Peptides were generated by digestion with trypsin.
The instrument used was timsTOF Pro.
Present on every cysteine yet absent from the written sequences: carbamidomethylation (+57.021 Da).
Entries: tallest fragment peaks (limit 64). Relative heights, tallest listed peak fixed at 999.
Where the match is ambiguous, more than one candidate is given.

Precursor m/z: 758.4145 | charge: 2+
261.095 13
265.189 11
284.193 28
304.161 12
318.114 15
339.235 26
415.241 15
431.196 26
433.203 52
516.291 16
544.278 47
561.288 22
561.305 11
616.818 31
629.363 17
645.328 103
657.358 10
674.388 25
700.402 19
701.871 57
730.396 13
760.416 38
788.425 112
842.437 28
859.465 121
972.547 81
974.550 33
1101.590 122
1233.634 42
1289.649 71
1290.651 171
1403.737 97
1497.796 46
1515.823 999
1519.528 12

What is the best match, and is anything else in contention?
ILGMELANLKEER
Probability correct: 0.99
Close rivals: none close

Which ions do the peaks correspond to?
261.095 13 ?
265.189 11 ?
284.193 28 b3
304.161 12 y2
318.114 15 internal-GME
339.235 26 ?
415.241 15 b4
431.196 26 internal-LGME
433.203 52 y3
516.291 16 ?
544.278 47 b5
561.288 22 ?
561.305 11 ?
616.818 31 y10 2+
629.363 17 ?
645.328 103 y11 2+
657.358 10 b6
674.388 25 y5
700.402 19 ?
701.871 57 y12 2+
730.396 13 ?
760.416 38 ?
788.425 112 y6
842.437 28 b8
859.465 121 y7
972.547 81 y8
974.550 33 ?
1101.590 122 y9
1233.634 42 ?
1289.649 71 y11
1290.651 171 ?
1403.737 97 ?
1497.796 46 ?
1515.823 999 precursor
1519.528 12 ?

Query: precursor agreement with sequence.
m/z (calc) = 758.4136; error = +1.2 ppm.

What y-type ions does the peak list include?
y2, y3, y5, y6, y7, y8, y9, y10, y11 and y12.